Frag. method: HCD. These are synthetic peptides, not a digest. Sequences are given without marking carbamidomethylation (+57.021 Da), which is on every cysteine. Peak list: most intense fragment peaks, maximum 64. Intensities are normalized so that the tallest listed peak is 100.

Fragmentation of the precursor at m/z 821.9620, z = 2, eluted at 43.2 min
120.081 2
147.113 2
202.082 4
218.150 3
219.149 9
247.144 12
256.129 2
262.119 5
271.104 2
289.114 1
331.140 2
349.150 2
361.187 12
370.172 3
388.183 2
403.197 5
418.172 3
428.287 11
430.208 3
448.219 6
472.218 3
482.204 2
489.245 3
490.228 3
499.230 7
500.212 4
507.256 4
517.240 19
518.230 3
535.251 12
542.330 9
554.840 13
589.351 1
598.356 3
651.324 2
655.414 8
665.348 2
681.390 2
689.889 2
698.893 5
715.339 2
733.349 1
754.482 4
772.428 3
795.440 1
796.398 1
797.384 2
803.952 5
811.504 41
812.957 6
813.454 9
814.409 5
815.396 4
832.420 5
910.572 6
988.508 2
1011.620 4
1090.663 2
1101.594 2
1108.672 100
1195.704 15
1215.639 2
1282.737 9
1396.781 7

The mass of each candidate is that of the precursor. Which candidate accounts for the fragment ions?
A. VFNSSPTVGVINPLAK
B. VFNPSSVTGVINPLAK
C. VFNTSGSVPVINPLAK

VFNSSPTVGVINPLAK, candidate A. Number of matched b and y ions: 26 for A, 18 for B and 15 for C.

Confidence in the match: very high, 99%
Fragment annotation: 1108.672 y11 | 811.504 y8 | 517.240 b5-H2O | 1195.704 y12 | 554.840 y11(2+) | 361.187 b3 | 247.144 b2 | 535.251 b5 | 428.287 y4 | 813.454 prec-NH3(2+) | 1282.737 y13 | 542.330 y5 | 219.149 a2 | 655.414 y6 | 1396.781 y14 | 448.219 b4 | 812.957 prec-H2O(2+) | 910.572 y9 | 832.420 b8 | 814.409 b8-H2O | 262.119 int(FN) | 698.893 y14(2+) | 1011.620 y10 | 754.482 y7 | 202.082 int(NS) | 507.256 a5 | 815.396 b8-NH3 | 598.356 y12(2+) | 430.208 b4-H2O | 772.428 y15(2+) | 518.230 b5-NH3 | 218.150 y2 | 1090.663 y11-H2O | 120.081 F immonium | 331.140 int(FNS-H2O) | 271.104 int(NSS-H2O) | 689.889 y14-H2O(2+) | 1101.594 b11 | 988.508 b10 | 147.113 y1 | 715.339 b7-H2O | 1215.639 b12 | 349.150 int(FNS) | 733.349 b7 | 589.351 y12-H2O(2+) | 289.114 int(NSS)